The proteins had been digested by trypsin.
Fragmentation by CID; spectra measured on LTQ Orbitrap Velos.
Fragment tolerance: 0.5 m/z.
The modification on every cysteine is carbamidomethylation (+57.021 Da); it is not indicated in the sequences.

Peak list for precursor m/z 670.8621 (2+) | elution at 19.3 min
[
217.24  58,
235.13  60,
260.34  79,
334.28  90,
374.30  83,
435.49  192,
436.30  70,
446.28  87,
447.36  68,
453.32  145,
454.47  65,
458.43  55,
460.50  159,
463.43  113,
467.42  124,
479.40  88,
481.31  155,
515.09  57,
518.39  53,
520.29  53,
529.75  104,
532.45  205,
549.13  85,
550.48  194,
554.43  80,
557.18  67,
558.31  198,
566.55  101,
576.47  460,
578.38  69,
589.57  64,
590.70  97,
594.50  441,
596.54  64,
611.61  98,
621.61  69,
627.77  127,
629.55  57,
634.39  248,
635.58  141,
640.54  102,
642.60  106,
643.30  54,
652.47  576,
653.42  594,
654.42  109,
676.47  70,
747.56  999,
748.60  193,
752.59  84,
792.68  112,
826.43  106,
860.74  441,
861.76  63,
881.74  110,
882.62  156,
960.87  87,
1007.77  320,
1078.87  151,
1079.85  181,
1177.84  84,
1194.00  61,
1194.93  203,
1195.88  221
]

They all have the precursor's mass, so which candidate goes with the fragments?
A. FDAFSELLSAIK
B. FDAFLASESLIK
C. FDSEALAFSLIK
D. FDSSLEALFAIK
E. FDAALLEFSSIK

Choice B, FDAFLASESLIK. Totals of matched b and y ions: 8 for A, 16 for B, 8 for C, 5 for D and 7 for E.

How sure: high
Identified fragments:
* 260.34 = y(2)
* 460.50 = y(4)
* 589.57 = y(5)
* 676.47 = y(6)
* 747.56 = y(7)
* 374.30 = y(7)^2
* 860.74 = y(8)
* 1007.77 = y(9)
* 1078.87 = y(10)
* 334.28 = b(3)
* 481.31 = b(4)
* 594.50 = b(5)
* 752.59 = b(7)
* 1194.93 = b(11)
* 463.43 = b(4)-18
* 576.47 = b(5)-18
* 453.32 = a(4)
* 566.55 = a(5)
* 748.60 = y(7) M+1
* 861.76 = y(8) M+1